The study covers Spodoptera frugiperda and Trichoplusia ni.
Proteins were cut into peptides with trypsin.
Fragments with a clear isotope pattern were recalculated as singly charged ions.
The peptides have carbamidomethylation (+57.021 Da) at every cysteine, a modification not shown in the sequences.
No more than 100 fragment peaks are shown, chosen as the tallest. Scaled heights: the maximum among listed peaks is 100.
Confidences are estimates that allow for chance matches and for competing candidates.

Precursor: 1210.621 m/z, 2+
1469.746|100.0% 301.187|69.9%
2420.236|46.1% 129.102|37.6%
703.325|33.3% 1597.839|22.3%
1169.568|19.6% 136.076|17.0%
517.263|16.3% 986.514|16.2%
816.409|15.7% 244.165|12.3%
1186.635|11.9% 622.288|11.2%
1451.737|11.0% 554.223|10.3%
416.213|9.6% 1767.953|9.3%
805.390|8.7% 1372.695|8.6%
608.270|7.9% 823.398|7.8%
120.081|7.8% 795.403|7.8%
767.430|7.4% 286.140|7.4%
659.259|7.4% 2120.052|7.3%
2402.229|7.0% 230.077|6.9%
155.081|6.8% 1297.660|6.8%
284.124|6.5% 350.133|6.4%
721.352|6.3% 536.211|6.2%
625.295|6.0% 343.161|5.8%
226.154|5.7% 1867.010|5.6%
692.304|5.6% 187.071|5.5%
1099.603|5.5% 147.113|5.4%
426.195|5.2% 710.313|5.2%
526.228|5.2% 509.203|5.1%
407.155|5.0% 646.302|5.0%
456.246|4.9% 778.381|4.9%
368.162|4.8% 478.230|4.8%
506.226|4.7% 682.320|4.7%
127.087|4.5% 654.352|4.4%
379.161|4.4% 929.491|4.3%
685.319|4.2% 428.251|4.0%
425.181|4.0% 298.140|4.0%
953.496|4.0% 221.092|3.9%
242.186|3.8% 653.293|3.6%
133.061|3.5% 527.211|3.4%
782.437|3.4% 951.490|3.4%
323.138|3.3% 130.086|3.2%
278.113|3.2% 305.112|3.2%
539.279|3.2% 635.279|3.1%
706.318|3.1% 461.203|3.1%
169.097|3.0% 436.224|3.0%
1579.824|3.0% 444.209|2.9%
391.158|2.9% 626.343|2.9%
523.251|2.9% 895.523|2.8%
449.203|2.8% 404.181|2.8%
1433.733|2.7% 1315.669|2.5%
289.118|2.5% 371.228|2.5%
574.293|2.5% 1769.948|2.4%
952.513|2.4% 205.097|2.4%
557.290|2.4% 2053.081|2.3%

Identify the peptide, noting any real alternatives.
{"FGYGEVGLKPGESLGLIGETDGPK": "high"}

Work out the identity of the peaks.
147.113	y1
244.165	y2
301.187	y3
416.213	y4
517.263	y5
646.302	y6
703.325	y7
816.409	y8
929.491	y9
986.514	y10
1099.603	y11
1186.635	y12
1315.669	y13
1372.695	y14
1469.746	y15
1597.839	y16
1767.953	y18
1867.010	y19
2053.081	y21
205.097	b2
368.162	b3
425.181	b4
554.223	b5
653.293	b6
710.313	b7
823.398	b8
951.490	b9
2120.052	b21
129.102	y1-H2O
130.086	y1-NH3
226.154	y2-H2O
685.319	y7-H2O
1297.660	y13-H2O
1451.737	y15-H2O
1579.824	y16-H2O
536.211	b5-H2O
635.279	b6-H2O
692.304	b7-H2O
805.390	b8-H2O
526.228	a5
625.295	a6
682.320	a7
795.403	a8
2420.236	prec
127.087	int. PG-CO
155.081	int. PG
187.071	int. GE
221.092	int. GY
242.186	int. LK
278.113	int. GYG
284.124	int. PGE
286.140	int. GEV
343.161	int. GEVG
350.133	int. YGE
371.228	int. SLGL
407.155	int. GYGE
449.203	int. YGEV
120.081	F immonium
136.076	Y immonium

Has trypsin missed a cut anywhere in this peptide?
Count: 0.

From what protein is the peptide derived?
peptidylprolyl isomerase (SFRICE_002866, A0A2H1V5V9, Spodoptera frugiperda), residues 139 to 162 (other genes whose proteins hold it: 1).